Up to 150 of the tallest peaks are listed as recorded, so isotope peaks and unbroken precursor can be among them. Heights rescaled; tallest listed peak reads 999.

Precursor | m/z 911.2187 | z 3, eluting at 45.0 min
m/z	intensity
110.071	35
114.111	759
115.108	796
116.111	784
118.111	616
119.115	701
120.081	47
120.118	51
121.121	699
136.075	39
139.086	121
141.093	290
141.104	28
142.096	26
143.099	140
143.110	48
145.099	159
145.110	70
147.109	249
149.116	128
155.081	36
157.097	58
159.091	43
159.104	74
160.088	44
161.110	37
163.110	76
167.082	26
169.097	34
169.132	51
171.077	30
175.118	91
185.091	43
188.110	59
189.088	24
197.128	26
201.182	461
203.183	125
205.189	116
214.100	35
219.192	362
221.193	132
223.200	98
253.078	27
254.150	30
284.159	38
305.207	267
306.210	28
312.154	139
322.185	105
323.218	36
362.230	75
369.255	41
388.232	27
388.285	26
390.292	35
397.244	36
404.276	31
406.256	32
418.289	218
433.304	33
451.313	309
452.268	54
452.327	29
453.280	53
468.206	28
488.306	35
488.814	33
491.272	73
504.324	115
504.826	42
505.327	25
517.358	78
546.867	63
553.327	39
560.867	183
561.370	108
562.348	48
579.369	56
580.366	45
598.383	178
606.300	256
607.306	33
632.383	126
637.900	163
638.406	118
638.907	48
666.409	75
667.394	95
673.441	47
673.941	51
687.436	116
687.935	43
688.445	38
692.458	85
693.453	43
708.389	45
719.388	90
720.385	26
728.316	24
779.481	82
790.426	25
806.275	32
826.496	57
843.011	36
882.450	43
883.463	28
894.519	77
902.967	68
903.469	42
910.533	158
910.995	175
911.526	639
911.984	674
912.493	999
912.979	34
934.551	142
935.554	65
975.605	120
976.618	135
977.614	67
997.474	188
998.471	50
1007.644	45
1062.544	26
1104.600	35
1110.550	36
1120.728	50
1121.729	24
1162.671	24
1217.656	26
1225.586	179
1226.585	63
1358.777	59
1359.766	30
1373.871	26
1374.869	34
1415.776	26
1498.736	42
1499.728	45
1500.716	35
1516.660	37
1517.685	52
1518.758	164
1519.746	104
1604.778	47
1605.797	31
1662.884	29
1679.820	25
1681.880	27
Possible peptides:
1) [+304.2054]-K[+304.2054]GVNLPGVPVDLPAVSEK[+304.2054] - 99%
Mass error: -2.5 ppm | Backbone bonds with an ion: 10 of 17 | Measured neutral mass: 2730.634 Da | Stretches of unproven order: G2-N4, P6-G7, P9-V10, P13-V15, S16-E17
Fragment annotation:
- 115.108: reporter
- 116.111: reporter
- 114.111: reporter
- 119.115: reporter
- 121.121: reporter
- 118.111: reporter
- 451.313: y1
- 560.867: b5^2
- 637.900: b7^2
- 934.551: y6
- 638.406: b7^2 iso1
- 687.436: b8^2
- 504.324: b4^2
- 561.370: b5^2 iso1
- 667.394: y3
- 935.554: y6 iso1
- 1358.777: y10
- 120.118: reporter
- 1120.728: b5
- 562.348: y2-H2O
- 638.907: b7^2 iso2
- 1007.644: b4
- 687.935: b8^2 iso1
- 504.826: b4^2 iso1
- 369.255: b1^2
- 843.011: b11^2
- 1374.869: b8 iso1
- 433.304: y1-H2O
- 1373.871: b8
- 505.327: b4^2 iso2
- 1162.671: y8
- 1121.729: b5 iso1

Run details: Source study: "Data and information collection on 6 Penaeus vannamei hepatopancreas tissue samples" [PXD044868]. Taxonomy: Penaeus vannamei. Sample conditions: material: hepatopancreas; treatment: white spot syndrome virus infection; time: 12 h post infection. Proteins were cut into peptides with trypsin. Instrument = Q Exactive HF.